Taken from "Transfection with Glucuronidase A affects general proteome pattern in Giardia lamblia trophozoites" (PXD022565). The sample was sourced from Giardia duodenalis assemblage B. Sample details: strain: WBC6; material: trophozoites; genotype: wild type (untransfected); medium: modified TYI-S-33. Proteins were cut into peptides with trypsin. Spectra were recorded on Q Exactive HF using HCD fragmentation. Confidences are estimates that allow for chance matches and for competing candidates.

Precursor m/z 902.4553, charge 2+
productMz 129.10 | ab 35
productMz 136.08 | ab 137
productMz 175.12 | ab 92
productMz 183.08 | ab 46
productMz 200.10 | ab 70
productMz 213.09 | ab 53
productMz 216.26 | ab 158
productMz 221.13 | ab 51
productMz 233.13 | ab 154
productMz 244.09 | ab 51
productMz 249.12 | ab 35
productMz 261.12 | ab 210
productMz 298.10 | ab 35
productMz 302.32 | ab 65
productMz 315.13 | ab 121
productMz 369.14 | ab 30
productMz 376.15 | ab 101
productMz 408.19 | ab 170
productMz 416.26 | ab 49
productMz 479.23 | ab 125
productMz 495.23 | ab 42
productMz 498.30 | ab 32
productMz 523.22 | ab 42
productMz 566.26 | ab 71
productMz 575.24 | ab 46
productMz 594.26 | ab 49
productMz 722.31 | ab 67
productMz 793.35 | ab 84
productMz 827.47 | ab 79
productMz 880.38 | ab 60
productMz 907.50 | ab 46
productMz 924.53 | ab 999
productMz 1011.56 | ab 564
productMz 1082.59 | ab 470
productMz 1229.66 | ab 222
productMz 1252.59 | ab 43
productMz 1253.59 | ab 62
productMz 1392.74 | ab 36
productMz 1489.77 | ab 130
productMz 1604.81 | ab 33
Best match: AQDPYFASPPTNVQIR
Match confidence: high
PTMs: none
Molecular formula: C81H122N22O25
Theoretical neutral mass: 1802.8951 Da
Bonds covered: 10 of 15
Residues the ladder does not order: A1-Q2, P10-V13, Q14-I15
Fragment annotation: y1 175.12; y3 416.26; y7 827.47; y8 924.53; y9 1011.56; y10 1082.59; y11 1229.66; y12 1392.74; y13 1489.77; y14 1604.81; b2 200.10; b3 315.13; b5 575.24; b6 722.31; b7 793.35; b8 880.38; y4-NH3 498.30; y8-NH3 907.50; b2-NH3 183.08; b3-NH3 298.10; internal-DP 213.09; internal-PY-CO 233.13; internal-QD 244.09; internal-PY 261.12; internal-DPY 376.15; internal-PYF 408.19; internal-PYFA 479.23; internal-DPYF 523.22; internal-PYFAS 566.26; imm(Y) 136.08